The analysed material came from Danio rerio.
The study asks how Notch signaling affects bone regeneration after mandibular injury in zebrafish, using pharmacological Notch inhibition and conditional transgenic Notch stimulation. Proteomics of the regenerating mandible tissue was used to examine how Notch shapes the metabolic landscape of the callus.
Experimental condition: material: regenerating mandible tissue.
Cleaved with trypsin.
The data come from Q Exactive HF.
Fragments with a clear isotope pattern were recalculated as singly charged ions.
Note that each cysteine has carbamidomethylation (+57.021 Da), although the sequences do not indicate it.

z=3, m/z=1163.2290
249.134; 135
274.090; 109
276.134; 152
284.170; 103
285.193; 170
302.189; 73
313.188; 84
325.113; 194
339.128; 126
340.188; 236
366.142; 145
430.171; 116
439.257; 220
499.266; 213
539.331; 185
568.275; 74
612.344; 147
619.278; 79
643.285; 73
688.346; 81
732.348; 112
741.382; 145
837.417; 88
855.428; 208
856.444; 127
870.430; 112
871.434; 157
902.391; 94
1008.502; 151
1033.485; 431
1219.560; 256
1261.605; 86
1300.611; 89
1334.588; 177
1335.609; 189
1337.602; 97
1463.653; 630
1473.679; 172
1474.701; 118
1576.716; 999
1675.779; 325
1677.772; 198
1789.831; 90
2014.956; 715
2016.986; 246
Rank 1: AAGLWDQLLDDFQPEIVIEDWYEESQLHK 99%
Mods: none; Theoretical neutral mass: 3486.6620 Da; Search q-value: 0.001; Protein match: F-box only protein 50 (nccrp1, Q568V3); Protein positions: 122-150; Taxon: Danio rerio; Neutral mass: 3486.665 Da; Residues the ladder does not order: A1-L4, D6-L8, L9-Q13, P14-I16, S25-L27, H28-K29
Fragment assignments: 284.17 y2 | 612.34 y5 | 741.38 y6 | 870.43 y7 | 1033.49 y8 | 1219.56 y9 | 1334.59 y10 | 1463.65 y11 | 1576.72 y12 | 1675.78 y13 | 2014.96 y16 | 313.19 b4 | 499.27 b5 | 855.43 b8 | 1473.68 b13 | 837.42 b8-18 | 276.13 internal-FQ | 430.17 internal-WDQ